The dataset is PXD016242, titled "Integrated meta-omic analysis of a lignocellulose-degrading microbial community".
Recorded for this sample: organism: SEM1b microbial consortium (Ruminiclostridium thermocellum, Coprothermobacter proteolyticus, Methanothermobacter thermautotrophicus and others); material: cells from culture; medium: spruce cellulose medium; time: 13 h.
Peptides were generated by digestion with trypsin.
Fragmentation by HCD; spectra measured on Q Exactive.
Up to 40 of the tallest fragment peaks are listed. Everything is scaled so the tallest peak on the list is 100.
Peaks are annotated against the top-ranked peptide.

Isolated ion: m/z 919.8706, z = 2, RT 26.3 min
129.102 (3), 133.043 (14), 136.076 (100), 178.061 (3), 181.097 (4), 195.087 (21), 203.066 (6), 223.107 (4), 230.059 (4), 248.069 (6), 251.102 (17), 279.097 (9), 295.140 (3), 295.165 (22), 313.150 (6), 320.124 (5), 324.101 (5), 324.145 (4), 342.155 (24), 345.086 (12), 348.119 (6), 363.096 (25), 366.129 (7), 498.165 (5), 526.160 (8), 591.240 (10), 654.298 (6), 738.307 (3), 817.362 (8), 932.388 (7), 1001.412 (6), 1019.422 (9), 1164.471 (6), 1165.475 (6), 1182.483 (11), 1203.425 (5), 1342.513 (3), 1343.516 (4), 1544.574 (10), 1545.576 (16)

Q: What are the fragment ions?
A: 295.17 y2; 195.09 b2; 342.16 b3; 654.30 b6; 817.36 b7; 932.39 b8; 1019.42 b9; 1182.48 b10; 1342.51 b11; 1544.57 b13; 324.15 b3-H2O; 1001.41 b9-H2O; 1164.47 b10-H2O; 203.07 int(DS); 223.11 int(SY-CO); 230.06 int(C[+57.0215]S-H2O); 248.07 int(C[+57.0215]S); 251.10 int(SY); 279.10 int(YD); 295.14 int(PSQ-H2O); 313.15 int(PSQ); 324.10 int(YC[+57.0215]); 345.09 int(C[+57.0215]SD-H2O); 348.12 int(YDS-H2O); 363.10 int(C[+57.0215]SD); 366.13 int(YDS); 498.17 int(SYC[+57.0215]S); 526.16 int(DSYC[+57.0215]); 591.24 int(PSQYD); 133.04 C(cam) immonium; 136.08 Y immonium; 1165.48 b10-H2O isotope; 1343.52 b11 isotope; 1545.58 b13 isotope

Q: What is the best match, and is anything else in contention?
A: GHFPSQYDSYC[+57.0215]SDYI
Estimated probability: 0.99

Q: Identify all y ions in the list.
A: y2.